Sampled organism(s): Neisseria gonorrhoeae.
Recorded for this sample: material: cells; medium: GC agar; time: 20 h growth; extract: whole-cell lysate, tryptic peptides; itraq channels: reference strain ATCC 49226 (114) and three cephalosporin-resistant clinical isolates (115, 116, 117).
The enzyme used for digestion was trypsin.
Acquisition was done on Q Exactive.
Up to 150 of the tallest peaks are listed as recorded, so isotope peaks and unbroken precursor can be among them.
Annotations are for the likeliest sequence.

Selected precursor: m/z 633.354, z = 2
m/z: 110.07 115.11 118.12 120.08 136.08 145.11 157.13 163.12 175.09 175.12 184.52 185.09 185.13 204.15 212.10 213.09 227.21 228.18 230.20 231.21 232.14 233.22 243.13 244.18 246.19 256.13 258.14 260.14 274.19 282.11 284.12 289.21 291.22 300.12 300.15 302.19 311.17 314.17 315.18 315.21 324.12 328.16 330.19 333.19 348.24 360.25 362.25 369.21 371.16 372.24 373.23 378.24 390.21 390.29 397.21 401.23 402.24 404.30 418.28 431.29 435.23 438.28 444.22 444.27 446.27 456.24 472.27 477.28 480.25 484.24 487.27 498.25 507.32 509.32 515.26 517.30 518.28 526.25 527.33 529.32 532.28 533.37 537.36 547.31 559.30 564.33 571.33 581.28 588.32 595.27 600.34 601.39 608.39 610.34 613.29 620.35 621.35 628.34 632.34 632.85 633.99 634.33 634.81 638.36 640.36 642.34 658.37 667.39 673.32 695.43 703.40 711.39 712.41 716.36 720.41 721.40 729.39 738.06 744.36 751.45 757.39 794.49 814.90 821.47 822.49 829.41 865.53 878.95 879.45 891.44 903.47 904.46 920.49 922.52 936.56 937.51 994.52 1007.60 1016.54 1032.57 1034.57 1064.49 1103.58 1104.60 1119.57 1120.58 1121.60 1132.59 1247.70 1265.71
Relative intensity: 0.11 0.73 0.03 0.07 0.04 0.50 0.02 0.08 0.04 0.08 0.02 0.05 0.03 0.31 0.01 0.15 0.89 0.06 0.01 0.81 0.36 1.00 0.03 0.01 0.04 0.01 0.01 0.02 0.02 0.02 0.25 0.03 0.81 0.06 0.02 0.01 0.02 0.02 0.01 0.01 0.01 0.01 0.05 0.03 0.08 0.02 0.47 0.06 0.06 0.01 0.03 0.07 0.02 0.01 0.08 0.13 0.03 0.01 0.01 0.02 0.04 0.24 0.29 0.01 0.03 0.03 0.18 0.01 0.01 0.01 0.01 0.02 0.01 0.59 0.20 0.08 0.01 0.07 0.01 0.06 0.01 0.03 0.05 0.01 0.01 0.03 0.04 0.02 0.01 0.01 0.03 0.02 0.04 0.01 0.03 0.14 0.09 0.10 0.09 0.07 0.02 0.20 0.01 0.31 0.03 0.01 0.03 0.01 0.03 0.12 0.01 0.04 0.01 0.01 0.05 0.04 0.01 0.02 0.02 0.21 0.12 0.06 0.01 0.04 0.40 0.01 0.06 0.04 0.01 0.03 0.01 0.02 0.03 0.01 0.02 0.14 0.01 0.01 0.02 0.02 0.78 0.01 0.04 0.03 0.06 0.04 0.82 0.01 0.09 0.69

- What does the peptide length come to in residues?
  It has 9 residues.

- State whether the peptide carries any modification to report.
  Yes, it is modified: an iTRAQ 4-plex tag on the N-terminus and an iTRAQ 4-plex tag on K9.

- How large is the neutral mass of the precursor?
  Using (m/z − 1.00728) × 2, the mass is 1264.693 Da.

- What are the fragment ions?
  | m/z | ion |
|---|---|
| 291.22 | y(1) +K[+144.1021] |
| 362.25 | y(2) +A |
| 509.32 | y(3) +F |
| 638.36 | y(4) +E |
| 751.45 | y(5) +L |
| 822.49 | y(6) +A |
| 937.51 | y(7) +D |
| 1034.57 | y(8) +P |
| 232.14 | b(1) +[+144.1021]-S |
| 444.22 | b(3) +PD |
| 515.26 | b(4) +A |
| 628.34 | b(5) +L |
| 757.39 | b(6) +E |
| 274.19 | y(1)-17 |
| 620.35 | y(4)-18 |
| 311.17 | y(4)-17(2+) |
| 920.49 | y(7)-17 |
| 204.15 | a(1) |
| 487.27 | a(4) |
| 729.39 | a(6) |
| 284.12 | internal-PDA |
| 314.17 | internal-ALE |
| 397.21 | internal-PDAL |
| 526.25 | internal-PDALE |
| 673.32 | internal-PDALEF |
| 120.08 | imm F |
| 145.11 | intact tag |
| 115.11 | tag reporter |
| 621.35 | y(4)-18 13C |

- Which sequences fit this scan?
  #1 [+144.1021]-SPDALEFAK[+144.1021] 99%